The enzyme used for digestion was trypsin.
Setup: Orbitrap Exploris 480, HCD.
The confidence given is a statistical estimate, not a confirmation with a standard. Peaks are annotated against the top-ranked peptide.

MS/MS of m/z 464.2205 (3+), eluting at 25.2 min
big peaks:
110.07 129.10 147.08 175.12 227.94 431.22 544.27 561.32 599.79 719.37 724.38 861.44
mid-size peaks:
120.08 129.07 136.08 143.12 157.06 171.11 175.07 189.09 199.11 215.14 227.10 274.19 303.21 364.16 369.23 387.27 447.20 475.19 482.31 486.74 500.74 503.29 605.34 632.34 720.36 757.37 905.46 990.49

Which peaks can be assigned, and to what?
- 175.12: y1
- 274.19: y2
- 387.27: y3
- 561.32: y4
- 724.38: y5
- 861.44: y6
- 431.22: y6 2+
- 990.49: y7
- 544.27: y8 2+
- 175.07: b2
- 486.74: y7-H2O 2+
- 599.79: y9-H2O 2+
- 157.06: b2-H2O
- 147.08: a2
- 199.11: internal EP-CO
- 227.10: internal EP
- 364.16: internal PEH
- 110.07: imm. H
- 136.08: imm. Y

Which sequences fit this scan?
{"SSEPEHYC[Propionamide]LVR": "90%"}

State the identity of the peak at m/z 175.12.
Ion: y1. m/z: 175.12. Corresponds to the last residue (R), charge 1+.

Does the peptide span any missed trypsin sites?
None.

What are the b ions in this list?
b2.

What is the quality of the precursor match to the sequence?
+3.6 ppm, based on a calculated m/z of 464.2188.